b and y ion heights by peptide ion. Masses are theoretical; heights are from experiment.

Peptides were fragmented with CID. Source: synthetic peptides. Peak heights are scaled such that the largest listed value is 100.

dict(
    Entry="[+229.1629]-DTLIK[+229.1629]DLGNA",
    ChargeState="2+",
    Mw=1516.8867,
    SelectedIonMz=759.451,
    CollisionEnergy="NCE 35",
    msms=[(345.197,11,"b1"),(446.245,6,"b2"),(515.339,17,"b5 2+"),(536.832,3,"y8 2+"),(559.329,10,"b3"),(572.853,100,"b6 2+"),(587.356,2,"y9 2+"),(629.395,35,"b7 2+"),(657.905,28,"b8 2+"),(672.413,13,"b4"),(714.927,80,"b9 2+"),(846.488,13,"y6"),(959.572,8,"y7"),(1029.671,2,"b5"),(1072.656,5,"y8"),(1144.698,2,"b6"),(1173.704,11,"y9")]
)

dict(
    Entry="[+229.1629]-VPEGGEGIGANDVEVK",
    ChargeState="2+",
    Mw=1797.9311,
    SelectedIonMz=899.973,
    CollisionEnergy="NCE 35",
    msms=[(329.239,39,"b1"),(375.224,7,"y3"),(416.214,2,"y8 2+"),(426.291,1,"b2"),(474.292,20,"y4"),(555.334,18,"b3"),(589.319,5,"y5"),(594.299,6,"y12 2+"),(612.355,7,"b4"),(622.810,4,"y13 2+"),(669.377,7,"b5"),(687.331,7,"y14 2+"),(703.362,7,"y6"),(735.857,15,"y15 2+"),(774.399,3,"y7"),(798.419,30,"b6"),(831.421,26,"y8"),(855.441,32,"b7"),(944.505,3,"y9"),(968.525,59,"b8"),(1001.526,20,"y10"),(1025.547,18,"b9"),(1096.584,21,"b10"),(1130.569,3,"y11"),(1187.590,6,"y12"),(1210.627,12,"b11"),(1244.612,21,"y13"),(1325.653,51,"b12"),(1424.722,17,"b13"),(1470.707,100,"y15"),(1553.765,38,"b14"),(1652.833,20,"b15")]
)

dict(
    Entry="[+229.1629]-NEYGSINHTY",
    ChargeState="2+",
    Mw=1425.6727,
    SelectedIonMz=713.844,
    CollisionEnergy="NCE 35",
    msms=[(283.129,3,"y2"),(344.213,1,"b1"),(420.188,7,"y3"),(473.256,10,"b2"),(534.231,6,"y4"),(542.241,1,"y9 2+"),(572.783,45,"b8 2+"),(623.307,100,"b9 2+"),(636.319,7,"b3"),(647.315,1,"y5"),(693.341,3,"b4"),(780.373,9,"b5"),(791.368,3,"y7"),(893.457,20,"b6"),(954.432,5,"y8"),(1007.500,54,"b7"),(1083.474,1,"y9"),(1144.558,7,"b8")]
)

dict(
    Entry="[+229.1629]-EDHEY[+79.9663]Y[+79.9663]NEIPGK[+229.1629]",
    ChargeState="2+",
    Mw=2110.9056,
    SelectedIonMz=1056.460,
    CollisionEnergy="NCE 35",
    msms=[(359.213,3,"b1"),(376.276,17,"y1"),(433.297,4,"y2"),(443.763,1,"y6 2+"),(474.240,19,"b2"),(530.350,100,"y3"),(611.299,3,"b3"),(643.434,9,"y4"),(740.341,5,"b4"),(772.477,3,"y5"),(840.315,1,"b10 2+"),(868.826,1,"b11 2+"),(877.357,1,"y11 2+"),(886.520,3,"y6"),(983.371,3,"b5"),(1129.549,2,"y7"),(1226.401,1,"b6"),(1340.443,2,"b7"),(1372.579,4,"y8"),(1469.486,9,"b8"),(1582.570,62,"b9"),(1638.680,12,"y10"),(1736.644,2,"b11"),(1753.707,2,"y11")]
)

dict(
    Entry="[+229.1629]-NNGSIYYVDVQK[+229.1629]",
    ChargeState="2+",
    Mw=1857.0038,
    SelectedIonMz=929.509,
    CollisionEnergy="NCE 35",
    msms=[(344.213,7,"b1"),(376.276,25,"y1"),(458.256,7,"b2"),(504.334,16,"y2"),(515.278,6,"b3"),(602.310,25,"b4"),(603.403,100,"y3"),(700.885,12,"y10 2+"),(715.394,32,"b5"),(718.430,32,"y4"),(757.906,21,"y11 2+"),(817.498,22,"y5"),(878.457,38,"b6"),(980.561,24,"y6"),(1041.520,24,"b7"),(1140.589,23,"b8"),(1143.625,37,"y7"),(1255.616,91,"b9"),(1256.709,56,"y8"),(1343.741,6,"y9"),(1354.684,13,"b10"),(1400.762,11,"y10"),(1482.743,14,"b11"),(1514.805,7,"y11")]
)

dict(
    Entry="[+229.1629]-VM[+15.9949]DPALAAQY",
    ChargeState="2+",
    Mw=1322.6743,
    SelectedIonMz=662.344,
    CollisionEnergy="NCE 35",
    msms=[(310.140,40,"y2"),(381.177,32,"y3"),(452.214,24,"y4"),(565.298,16,"y5"),(591.301,12,"b3"),(759.391,52,"b5"),(872.475,100,"b6"),(943.512,100,"b7"),(1014.549,96,"b8")]
)

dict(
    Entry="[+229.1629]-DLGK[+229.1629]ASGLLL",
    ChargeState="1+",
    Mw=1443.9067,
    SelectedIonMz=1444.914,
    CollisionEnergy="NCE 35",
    msms=[(872.561,33,"b4"),(930.619,5,"y7"),(943.598,31,"b5"),(987.640,13,"y8"),(1030.630,17,"b6"),(1087.651,25,"b7"),(1100.724,87,"y9"),(1200.735,87,"b8"),(1313.819,100,"b9")]
)

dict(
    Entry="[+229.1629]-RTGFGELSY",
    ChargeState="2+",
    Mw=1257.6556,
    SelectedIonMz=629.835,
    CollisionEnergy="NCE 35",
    msms=[(182.081,2,"y1"),(269.113,11,"y2"),(346.208,2,"b4 2+"),(374.719,6,"b5 2+"),(382.197,1,"y3"),(386.271,4,"b1"),(439.240,100,"b6 2+"),(487.319,3,"b2"),(495.782,26,"b7 2+"),(539.298,44,"b8 2+"),(544.340,2,"b3"),(691.409,3,"b4"),(748.430,3,"b5"),(772.351,1,"y7"),(873.399,1,"y8"),(877.473,17,"b6"),(990.557,12,"b7"),(1077.589,3,"b8")]
)

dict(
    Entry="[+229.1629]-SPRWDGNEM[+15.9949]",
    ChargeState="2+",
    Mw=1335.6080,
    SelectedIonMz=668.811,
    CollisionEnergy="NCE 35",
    msms=[(295.096,3,"y2"),(317.202,6,"b1"),(378.721,2,"b4 2+"),(414.255,2,"b2"),(436.235,100,"b5 2+"),(464.746,2,"b6 2+"),(466.160,7,"y4"),(521.767,7,"b7 2+"),(570.356,4,"b3"),(586.288,60,"b8 2+"),(756.435,2,"b4"),(767.266,1,"y6"),(871.462,18,"b5"),(928.484,1,"b6"),(1020.420,7,"y8"),(1042.527,2,"b7"),(1171.569,3,"b8")]
)